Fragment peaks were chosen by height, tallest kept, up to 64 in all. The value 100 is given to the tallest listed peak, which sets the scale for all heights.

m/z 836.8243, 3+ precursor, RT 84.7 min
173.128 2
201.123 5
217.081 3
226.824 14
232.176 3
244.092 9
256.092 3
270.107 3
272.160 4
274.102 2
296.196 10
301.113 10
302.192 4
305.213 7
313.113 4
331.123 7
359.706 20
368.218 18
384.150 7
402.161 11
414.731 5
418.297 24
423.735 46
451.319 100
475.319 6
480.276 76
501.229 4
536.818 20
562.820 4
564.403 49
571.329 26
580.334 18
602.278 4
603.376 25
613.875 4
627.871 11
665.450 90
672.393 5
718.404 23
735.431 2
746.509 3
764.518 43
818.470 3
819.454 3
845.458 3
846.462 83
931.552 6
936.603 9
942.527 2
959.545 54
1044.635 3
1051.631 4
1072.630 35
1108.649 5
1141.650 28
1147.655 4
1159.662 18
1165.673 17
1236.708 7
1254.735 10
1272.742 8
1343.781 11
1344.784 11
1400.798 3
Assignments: y1 +K(+304.21) (451.319), y2 +I (564.403), y3 +T (665.450), y4 +V (764.518), y6 +TA (936.603), y7 +D (1051.631), y8 +G (1108.649), y9 +G (1165.673), y10 +A (1236.708), b1 +(+304.21)-L (418.297), b2 +G (475.319), b3 +Q (603.376), b4 +D (718.404), b5 +Q (846.462), b6 +L (959.545), b7 +L (1072.630), b8 +S (1159.662), b9 +L (1272.742), b10 +A (1343.781), b11 +G (1400.798), y4-H2O (746.509), y9-H2O (1147.655), b6-NH3 (942.527), b8-H2O (1141.650), b9-H2O (1254.735), a5 (818.470), a6 (931.552), a7 (1044.635), int(LS-CO) (173.128), int(LS) (201.123), int(DT) (217.081), int(QD) (244.092), int(GDT-H2O) (256.092), int(SLA) (272.160), int(GDT) (274.102), int(GQD) (301.113), int(GGDT) (331.123), intact tag (305.213), b10+i (1344.784)
ID: (+304.21)-LGQDQLLSLAGGDTAVTIK(+304.21) - 0.99
Modified residues: a TMTpro tag on the N-terminus and a TMTpro tag on K19
Formula: C98[13C]14H192N24[15N]4O35
Mass error: +2.2 ppm
Observed mass: 2507.451 Da

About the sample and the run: Digestion of the proteins employed trypsin. MS used: Orbitrap Fusion Lumos.